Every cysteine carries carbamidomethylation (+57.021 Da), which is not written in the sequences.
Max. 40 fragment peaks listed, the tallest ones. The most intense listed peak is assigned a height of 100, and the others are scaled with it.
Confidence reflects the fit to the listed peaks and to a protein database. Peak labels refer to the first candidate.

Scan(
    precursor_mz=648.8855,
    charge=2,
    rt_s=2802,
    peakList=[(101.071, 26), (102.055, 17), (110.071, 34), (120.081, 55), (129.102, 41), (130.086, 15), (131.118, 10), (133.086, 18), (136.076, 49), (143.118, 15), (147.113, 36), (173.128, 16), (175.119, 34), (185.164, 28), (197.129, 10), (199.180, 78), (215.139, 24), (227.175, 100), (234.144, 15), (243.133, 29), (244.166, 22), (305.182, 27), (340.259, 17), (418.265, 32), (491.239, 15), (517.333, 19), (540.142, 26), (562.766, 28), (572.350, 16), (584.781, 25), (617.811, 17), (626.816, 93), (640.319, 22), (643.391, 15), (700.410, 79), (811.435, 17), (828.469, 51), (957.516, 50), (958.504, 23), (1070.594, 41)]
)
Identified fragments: 101.071 Imm-Q, 102.055 Imm-E, 175.119 y1, 199.180 a2, 227.175 b2, 340.259 b3, 572.350 y5, 643.391 y6, 700.410 y7, 811.435 y8-NH3, 828.469 y8, 957.516 y9, 1070.594 y10
What it could be: {"LLLEQGAAVNLR": "99%"}
Modifications: none
Precursor error: +0.2 ppm
Intensity explained: 42%
Backbone bonds with an ion: 7 of 11
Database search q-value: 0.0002
Protein: Ankyrin repeat domain-containing protein 63 (Ankrd63, A2ARS0)
Position in protein: 69-80
Observed mass: 1295.756 Da
Order not fixed by the main ion series: A8-L11

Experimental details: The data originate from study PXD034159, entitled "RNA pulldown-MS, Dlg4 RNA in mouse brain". Species sampled: Mus musculus. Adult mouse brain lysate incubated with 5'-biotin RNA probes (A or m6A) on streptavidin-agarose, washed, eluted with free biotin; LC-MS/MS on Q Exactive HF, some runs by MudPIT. Sample details: material: brain lysate; extract: RNA pulldown eluate (biotin elution). Protease: trypsin. Source instrument: Q Exactive HF.